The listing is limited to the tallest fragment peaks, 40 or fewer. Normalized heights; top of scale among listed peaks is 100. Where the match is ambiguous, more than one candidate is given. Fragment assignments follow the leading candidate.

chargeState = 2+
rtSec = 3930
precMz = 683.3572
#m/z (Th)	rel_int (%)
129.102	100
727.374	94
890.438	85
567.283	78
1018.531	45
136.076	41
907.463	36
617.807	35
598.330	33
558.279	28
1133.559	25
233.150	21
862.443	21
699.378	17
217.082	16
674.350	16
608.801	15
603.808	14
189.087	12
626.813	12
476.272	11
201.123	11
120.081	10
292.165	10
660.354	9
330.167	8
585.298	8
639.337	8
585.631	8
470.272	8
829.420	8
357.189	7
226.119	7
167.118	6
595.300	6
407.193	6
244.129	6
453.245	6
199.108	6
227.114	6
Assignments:
233.15,y2 +TL
476.27,y4 +KD
639.34,y5 +Y
357.19,b3 +[Acetyl]-ASR
470.27,b4 +L
598.33,b5 +Q
727.37,b6 +E
890.44,b7 +Y
1018.53,b8 +K
1133.56,b9 +D
567.28,b9(2+)
617.81,b10(2+) +T
330.17,y3-18
453.25,b4-17
558.28,b9-18(2+)
608.80,b10-18(2+)
699.38,a6
862.44,a7
674.35,precursor-18(2+)
189.09,int. DT-28
217.08,int. DT
244.13,int. KD
292.17,int. YK
407.19,int. YKD
136.08,immonium Y
Match: [Acetyl]-ASRLQEYKDTL
Match probability: 99%
Next best: none found
Modifications: acetylation on the N-terminus
Monoisotopic mass: 1364.6936 Da
Precursor error: +4.6 ppm
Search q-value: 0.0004
Protein: Receptor expression-enhancing protein (LOC113496064, A0A7E5VRJ7)
Protein positions: 2-12
Protein's organism: Trichoplusia ni
Order taken from the database: A1-R3

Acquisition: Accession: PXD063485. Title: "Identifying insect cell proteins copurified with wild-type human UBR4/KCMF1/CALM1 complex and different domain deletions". Organism of origin: Trichoplusia ni. Recorded for this sample: strain: High Five cells; material: purified recombinant human UBR4/KCMF1/CALM1 complex with copurified insect proteins; extract: HisTrap affinity and size-exclusion purification. Protein cleavage by Asp-N. Instrument: Orbitrap Exploris 480, HCD.